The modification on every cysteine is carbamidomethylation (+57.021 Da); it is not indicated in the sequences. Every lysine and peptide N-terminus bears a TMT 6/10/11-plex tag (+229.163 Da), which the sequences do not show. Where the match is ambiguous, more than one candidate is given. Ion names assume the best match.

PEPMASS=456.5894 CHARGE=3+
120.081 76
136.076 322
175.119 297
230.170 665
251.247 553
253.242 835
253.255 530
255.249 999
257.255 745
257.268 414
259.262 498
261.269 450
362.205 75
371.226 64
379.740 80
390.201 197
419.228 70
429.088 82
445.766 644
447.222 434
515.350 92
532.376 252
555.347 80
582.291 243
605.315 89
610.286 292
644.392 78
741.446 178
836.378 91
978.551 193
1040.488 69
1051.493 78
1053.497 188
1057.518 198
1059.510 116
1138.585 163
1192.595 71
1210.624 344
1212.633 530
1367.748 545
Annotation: y1 +R (175.119), y2 +K (532.376), y4(2+) +PE (379.740), y6 +GY (978.551), b1 +C (390.201), b2 +G (447.222), b3 +Y (610.286), b5 +PE (836.378), y2-17 (515.350), y3-17 (644.392), y4-17 (741.446), y4-17(2+) (371.226), a1 (362.205), a2 (419.228), a3 (582.291), parent (1367.748), Imm-Y (136.076), cleaved tag (230.170)
Assignment: CGYPEKR
Estimated probability: 99%
Competing matches: nothing close
Chemical formula: C54[13C]8H100N14[15N]2O16S; Matched intensity: 35%; Cleavages seen: 5 of 6; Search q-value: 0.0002; Protein match: Ribosomal protein L37 (A0A3Q2G6W4); Taxon: Cyprinodon variegatus; Neutral mass: 1366.746 Da; Order not fixed by the main ion series: P4-E5

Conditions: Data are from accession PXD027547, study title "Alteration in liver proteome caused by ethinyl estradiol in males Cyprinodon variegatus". Taxonomy: Cyprinodon variegatus. Enzyme used for proteolysis: trypsin. Spectrometer: LTQ Orbitrap Elite.